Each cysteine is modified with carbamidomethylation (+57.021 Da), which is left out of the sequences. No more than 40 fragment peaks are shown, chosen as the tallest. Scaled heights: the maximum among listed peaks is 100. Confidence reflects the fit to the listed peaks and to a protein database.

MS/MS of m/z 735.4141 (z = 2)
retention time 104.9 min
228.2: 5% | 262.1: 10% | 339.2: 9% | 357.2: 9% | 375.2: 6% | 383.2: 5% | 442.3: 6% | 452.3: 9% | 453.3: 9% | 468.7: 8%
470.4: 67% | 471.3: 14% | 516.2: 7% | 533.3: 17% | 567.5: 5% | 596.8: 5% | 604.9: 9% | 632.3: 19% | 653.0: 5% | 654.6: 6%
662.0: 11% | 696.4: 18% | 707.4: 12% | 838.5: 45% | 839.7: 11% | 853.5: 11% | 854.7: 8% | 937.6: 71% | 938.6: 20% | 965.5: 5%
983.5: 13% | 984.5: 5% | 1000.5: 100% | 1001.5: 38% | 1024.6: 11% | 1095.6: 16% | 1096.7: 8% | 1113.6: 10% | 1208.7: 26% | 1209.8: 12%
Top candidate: DKLLPSALVSALNE, probability 99%
Molecular formula: C65H112N16O22
Monoisotopic mass: 1468.8137 Da
Precursor mass error: -0.0 ppm
Explained intensity: 87%
Bond coverage: 10 of 13
From protein: Sulfate adenylyltransferase (sua1, P78937)
Residues: 402-415
Species: Schizosaccharomyces pombe
Stretches of unproven order: D1-L3, A7-L8
Fragment ions:
y2: 262.1
b3-H2O: 339.2
b3: 357.2
y3: 375.2
a4: 442.3
b4-H2O: 452.3
b4: 470.4
b4 13C: 471.3
y5-NH3: 516.2
y5: 533.3
b5: 567.5
y6: 632.3
b13-H2O²⁺: 653.0
b6: 654.6
b13²⁺: 662.0
b7-H2O: 707.4
b8: 838.5
b8 13C: 839.7
b9: 937.6
b9 13C: 938.6
y10-NH3: 983.5
y10-NH3 13C: 984.5
y10: 1000.5
y10 13C: 1001.5
b10: 1024.6
b11: 1095.6
y11: 1113.6
b12: 1208.7
b12 13C: 1209.8

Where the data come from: Organism: Schizosaccharomyces pombe OY26. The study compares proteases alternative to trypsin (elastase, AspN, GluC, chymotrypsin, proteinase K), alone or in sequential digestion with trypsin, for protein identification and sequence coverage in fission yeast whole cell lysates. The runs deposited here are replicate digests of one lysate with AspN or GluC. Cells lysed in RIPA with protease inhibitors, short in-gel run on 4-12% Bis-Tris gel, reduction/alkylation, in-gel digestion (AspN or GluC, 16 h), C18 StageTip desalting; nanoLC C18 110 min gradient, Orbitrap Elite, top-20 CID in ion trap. Experimental condition: strain: oy26; material: whole cell lysate; extract: in-gel digest with AspN. Digestion was done with Asp-N. These are CID spectra acquired on LTQ Orbitrap Elite. Fragment masses are of low resolution, good to about 0.5 m/z.